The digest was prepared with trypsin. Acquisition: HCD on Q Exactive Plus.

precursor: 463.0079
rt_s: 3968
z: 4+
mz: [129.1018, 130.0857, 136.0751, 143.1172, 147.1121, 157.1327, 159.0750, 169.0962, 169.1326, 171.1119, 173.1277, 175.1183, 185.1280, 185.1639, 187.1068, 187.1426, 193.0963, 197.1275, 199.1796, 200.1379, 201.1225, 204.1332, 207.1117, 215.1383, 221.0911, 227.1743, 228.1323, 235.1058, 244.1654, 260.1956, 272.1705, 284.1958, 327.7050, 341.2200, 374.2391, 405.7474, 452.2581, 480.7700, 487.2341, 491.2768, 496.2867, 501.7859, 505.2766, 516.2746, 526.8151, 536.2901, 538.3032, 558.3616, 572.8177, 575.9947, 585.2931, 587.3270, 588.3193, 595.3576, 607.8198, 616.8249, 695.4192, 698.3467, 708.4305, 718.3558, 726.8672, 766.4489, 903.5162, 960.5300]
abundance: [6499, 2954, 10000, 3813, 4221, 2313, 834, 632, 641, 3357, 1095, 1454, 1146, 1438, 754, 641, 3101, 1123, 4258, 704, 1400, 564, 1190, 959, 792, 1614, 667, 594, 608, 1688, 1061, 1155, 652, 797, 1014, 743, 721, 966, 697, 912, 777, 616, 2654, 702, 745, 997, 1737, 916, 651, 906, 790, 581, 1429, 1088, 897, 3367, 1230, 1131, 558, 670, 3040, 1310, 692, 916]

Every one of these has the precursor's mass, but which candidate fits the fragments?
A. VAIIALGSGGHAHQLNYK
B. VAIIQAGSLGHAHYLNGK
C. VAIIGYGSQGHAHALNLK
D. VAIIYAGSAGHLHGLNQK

Answer C: VAIIGYGSQGHAHALNLK.

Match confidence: firm
Matched peaks:
147.1121 → y1 +K
260.1956 → y2 +L
374.2391 → y3 +N
244.1654 → y4²⁺ +L
558.3616 → y5 +A
695.4192 → y6 +H
766.4489 → y7 +A
903.5162 → y8 +H
452.2581 → y8²⁺
960.5300 → y9 +G
480.7700 → y9²⁺
588.3193 → y11²⁺ +SQ
616.8249 → y12²⁺ +G
698.3467 → y13²⁺ +Y
726.8672 → y14²⁺ +G
171.1119 → b2 +VA
284.1958 → b3 +I
129.1018 → y1-H2O
130.0857 → y1-NH3
536.2901 → y10-NH3²⁺
607.8198 → y12-H2O²⁺
718.3558 → y14-NH3²⁺
143.1172 → a2
157.1327 → internal-AI-CO
185.1280 → internal-AI
193.0963 → internal-GY-CO
199.1796 → internal-II-CO
200.1379 → internal-LN-CO
221.0911 → internal-GY
227.1743 → internal-II
228.1323 → internal-LN
136.0751 → imm. Y